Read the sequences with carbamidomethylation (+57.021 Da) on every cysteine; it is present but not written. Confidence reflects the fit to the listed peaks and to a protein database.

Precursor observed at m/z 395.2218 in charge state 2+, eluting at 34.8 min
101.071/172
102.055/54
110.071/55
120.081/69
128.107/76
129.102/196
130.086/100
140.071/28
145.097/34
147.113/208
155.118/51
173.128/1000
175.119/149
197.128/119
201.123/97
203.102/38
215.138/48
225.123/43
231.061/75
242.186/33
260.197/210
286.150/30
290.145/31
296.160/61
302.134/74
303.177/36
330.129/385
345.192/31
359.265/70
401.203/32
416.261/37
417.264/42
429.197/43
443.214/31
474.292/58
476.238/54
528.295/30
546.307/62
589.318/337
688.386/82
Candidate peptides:
* TVDDVIK (85%)
* SLDDVIK (10%)
Another sequence also explains some of the peaks.
Formula: C34H60N8O13
Calculated mass: 788.4280 Da
Bonds covered: 6 of 6
Precursor neutral mass: 788.429 Da
Stretches of unproven order: none
What each peak is, taking the likeliest candidate:
173.128,a2
330.129,int VDD
589.318,y5
260.197,y2
147.113,y1
129.102,y1-H2O
130.086,y1-NH3
201.123,b2
688.386,y6
231.061,int DD
359.265,y3
474.292,y4
429.197,int VDDV
242.186,y2-H2O
443.214,int DDVI

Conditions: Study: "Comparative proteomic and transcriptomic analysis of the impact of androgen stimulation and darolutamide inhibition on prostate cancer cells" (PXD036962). organism=Homo sapiens. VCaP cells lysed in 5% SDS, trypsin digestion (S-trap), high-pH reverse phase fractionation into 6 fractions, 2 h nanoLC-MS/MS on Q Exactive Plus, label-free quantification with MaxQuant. Sample details: strain: VCaP; material: prostate cancer cell line. The protease used was trypsin. The peptide ions were fragmented by HCD; the mass spectrometer was Q Exactive Plus.